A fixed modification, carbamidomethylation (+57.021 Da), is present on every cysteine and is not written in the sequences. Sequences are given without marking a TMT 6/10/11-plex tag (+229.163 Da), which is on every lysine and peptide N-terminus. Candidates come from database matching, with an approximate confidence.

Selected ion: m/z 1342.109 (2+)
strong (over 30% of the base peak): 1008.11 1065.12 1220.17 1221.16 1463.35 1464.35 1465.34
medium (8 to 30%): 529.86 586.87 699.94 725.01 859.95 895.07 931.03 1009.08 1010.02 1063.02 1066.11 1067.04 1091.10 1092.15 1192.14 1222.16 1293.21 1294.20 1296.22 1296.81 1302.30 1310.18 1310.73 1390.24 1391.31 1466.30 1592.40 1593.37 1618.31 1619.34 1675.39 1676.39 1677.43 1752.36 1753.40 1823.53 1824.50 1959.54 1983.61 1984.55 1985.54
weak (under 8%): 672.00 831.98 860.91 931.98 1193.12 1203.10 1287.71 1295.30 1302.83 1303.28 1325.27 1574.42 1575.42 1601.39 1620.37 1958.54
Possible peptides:
1) GNEGLCACEP(ox)GPMGP(ox)P(ox)GPP(ox)GLP(ox)GR (weak, 60%)
2) none of these (weak, 40%)
Explained peaks:
- y7, 725.01
- y9, 895.07
- y10, 1008.11
- y11, 1065.12
- y13, 1293.21
- y15, 1463.35
- y16, 1592.40
- y17, 1752.36
- y18, 1823.53
- y19, 1983.61
- b3, 529.86
- b4, 586.87
- b5, 699.94
- b6, 859.95
- b7, 931.03
- b8, 1091.10
- b9, 1220.17
- b11, 1390.24
- b13, 1618.31
- b14, 1675.39
- b17, 1958.54
- y16-H2O, 1574.42
- y16-NH3, 1575.42
- b9-NH3, 1203.10
- b13-NH3, 1601.39
- a5, 672.00
- a6, 831.98
- a9, 1192.14
- b6 M+1, 860.91
- b7 M+1, 931.98
- y10 M+1, 1009.08
- y11 M+1, 1066.11
- b8 M+1, 1092.15
- b9 M+1, 1221.16
- y13 M+1, 1294.20
- b11 M+1, 1391.31
- y15 M+1, 1464.35
- y16 M+1, 1593.37
- b13 M+1, 1619.34
- b14 M+1, 1676.39
- y17 M+1, 1753.40
- y18 M+1, 1824.50
- b17 M+1, 1959.54
- y19 M+1, 1984.55

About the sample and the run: The sample was sourced from Homo sapiens. Lens capsule and aqueous humor from cataract surgery patients with exfoliation syndrome or exfoliation glaucoma were compared with cataract controls using TMT proteomics. The aim was to define the composition of exfoliation material and find biomarkers. Capsules decellularized, lysed in SDS, S-trap trypsin digestion, TMT 11-plex labeling, pH 9 reversed-phase step elution by ACN percentage, then low-pH C18 nanoLC on Orbitrap Fusion with MS3 reporter detection. The sample: material: lens capsule; fraction: 17% acetonitrile elution step. Digestion was done with trypsin. The mass spectrometer used was Orbitrap Fusion, with CID as the fragmentation method. MS2 resolution: low (0.5 m/z tolerance).